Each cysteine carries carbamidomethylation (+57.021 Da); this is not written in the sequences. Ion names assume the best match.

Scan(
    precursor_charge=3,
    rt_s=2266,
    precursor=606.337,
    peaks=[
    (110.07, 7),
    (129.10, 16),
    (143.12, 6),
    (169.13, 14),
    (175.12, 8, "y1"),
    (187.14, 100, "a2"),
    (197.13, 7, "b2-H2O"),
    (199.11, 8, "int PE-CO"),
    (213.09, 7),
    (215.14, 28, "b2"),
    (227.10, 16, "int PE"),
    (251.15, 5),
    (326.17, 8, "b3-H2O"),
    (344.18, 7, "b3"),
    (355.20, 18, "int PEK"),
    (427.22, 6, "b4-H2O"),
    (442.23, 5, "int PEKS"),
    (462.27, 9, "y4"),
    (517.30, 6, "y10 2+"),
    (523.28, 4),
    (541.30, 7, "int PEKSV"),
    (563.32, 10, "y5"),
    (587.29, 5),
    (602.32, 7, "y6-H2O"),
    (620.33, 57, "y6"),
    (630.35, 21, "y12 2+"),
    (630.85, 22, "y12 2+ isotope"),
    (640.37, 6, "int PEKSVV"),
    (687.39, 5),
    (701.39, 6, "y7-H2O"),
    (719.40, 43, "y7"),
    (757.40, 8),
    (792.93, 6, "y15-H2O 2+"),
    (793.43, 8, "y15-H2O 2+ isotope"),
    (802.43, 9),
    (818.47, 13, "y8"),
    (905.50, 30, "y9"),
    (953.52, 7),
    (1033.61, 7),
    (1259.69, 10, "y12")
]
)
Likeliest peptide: TLETLPEKSVVGTSSLR
Certainty: secure
Chemical formula: C78H137N21O28
Share of listed intensity explained: 83%
Backbone bonds with an ion: 11 of 16
Species: Homo sapiens
Precursor neutral mass: 1815.989 Da
Residues whose order the peaks leave open: T1-L2, T4-L5, P6-E7, S14-L16

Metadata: The specimen is from Homo sapiens. Proteins were cut into peptides with trypsin. Precursors were fragmented using HCD.